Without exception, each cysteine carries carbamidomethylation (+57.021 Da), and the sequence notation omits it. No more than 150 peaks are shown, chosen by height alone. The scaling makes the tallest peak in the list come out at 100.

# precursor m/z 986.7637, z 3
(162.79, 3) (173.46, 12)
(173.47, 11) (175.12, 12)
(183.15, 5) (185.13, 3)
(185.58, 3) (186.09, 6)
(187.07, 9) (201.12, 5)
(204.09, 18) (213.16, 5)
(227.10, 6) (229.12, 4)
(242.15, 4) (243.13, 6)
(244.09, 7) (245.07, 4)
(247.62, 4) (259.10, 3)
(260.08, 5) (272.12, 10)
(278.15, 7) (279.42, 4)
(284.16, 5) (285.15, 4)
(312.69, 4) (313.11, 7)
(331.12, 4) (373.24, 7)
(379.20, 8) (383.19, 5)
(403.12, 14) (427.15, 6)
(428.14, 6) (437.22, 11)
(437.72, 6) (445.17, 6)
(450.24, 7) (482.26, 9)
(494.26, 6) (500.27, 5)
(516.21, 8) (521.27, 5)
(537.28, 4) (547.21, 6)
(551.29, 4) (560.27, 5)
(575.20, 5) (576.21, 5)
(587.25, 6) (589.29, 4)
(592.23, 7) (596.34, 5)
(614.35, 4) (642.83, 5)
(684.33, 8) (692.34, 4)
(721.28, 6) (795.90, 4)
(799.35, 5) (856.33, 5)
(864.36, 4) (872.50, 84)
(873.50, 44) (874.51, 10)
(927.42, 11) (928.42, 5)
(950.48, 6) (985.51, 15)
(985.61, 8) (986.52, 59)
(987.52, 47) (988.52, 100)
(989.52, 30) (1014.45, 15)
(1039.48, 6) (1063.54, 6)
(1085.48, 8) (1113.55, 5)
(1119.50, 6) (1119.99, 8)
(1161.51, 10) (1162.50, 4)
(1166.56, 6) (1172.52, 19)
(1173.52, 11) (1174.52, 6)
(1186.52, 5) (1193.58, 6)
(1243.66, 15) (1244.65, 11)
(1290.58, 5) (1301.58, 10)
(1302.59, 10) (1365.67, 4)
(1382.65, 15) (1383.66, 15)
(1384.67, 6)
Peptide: ADGSNFEGQCSTHGQPLSASGADYAATMK
Probability correct: 0.99
Alternative assignments: -
Molecular formula: C121H184N36O47S2; Error: +4.6 ppm
Explained peaks: 278.15 y(2); 379.20 y(3); 450.24 y(4); 521.27 y(5); 684.33 y(6); 927.42 y(9); 1014.45 y(10); 1085.48 y(11); 1172.52 y(12); 1382.65 y(14); 1119.50 y(22)^2+; 187.07 b(2); 244.09 b(3); 331.12 b(4); 445.17 b(5); 592.23 b(6); 721.28 b(7); 313.11 b(4)-H2O; 427.15 b(5)-H2O; 428.14 b(5)-NH3; 575.20 b(6)-NH3; 259.10 int GSN; 260.08 int DGS; 928.42 y(9) M+1; 1119.99 y(22)^2+ M+1; 1173.52 y(12) M+1; 1174.52 y(12) M+2; 1383.66 y(14) M+1; 1384.67 y(14) M+2

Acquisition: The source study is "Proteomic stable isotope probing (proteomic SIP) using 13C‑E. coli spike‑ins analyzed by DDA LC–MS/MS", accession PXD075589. Sample conditions: organism: mouse gut microbiome with Escherichia coli spike-in; material: feces peptides spiked with E. coli peptides; treatment: 13C-labeled E. coli peptide spike-in; dose: 50 atom% 13C. Digestion was done with trypsin. Setup: Orbitrap Fusion, HCD.